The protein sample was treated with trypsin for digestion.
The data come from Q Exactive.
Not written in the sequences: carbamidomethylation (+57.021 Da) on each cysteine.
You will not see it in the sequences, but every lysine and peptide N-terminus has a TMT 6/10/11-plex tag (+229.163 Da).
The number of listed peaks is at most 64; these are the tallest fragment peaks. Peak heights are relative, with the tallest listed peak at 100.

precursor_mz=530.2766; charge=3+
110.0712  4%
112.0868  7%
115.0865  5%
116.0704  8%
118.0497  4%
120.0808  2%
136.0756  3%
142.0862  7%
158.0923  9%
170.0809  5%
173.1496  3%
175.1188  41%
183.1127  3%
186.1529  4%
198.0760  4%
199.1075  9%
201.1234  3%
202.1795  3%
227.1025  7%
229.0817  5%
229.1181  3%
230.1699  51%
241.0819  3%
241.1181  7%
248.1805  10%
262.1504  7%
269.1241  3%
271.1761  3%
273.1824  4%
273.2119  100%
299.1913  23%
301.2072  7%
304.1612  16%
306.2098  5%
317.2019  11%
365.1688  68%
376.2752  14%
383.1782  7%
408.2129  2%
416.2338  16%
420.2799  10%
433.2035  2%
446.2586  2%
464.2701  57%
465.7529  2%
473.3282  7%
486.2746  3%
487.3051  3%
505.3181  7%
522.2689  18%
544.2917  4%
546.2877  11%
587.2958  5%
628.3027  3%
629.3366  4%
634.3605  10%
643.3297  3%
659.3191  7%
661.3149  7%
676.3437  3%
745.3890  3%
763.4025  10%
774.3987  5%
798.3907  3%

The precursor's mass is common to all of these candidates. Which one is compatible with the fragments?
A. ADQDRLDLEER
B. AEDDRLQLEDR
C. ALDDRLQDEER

A. The matched b and y ions number 15 for A, 2 for B and 5 for C.

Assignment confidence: 99%
Ions assigned: 273.21 a1; 230.17 whole tag; 175.12 y1; 522.27 b7 2+; 304.16 y2; 416.23 b2; 546.29 y4; 158.09 y1-NH3; 659.32 b4; 112.09 immonium R-NH3; 661.31 y5; 301.21 b1; 774.40 y6; 587.30 y9 2+; 544.29 b3; 798.39 b5-NH3; 643.33 b9 2+; 433.20 y3; 408.21 b5 2+; 465.75 y7 2+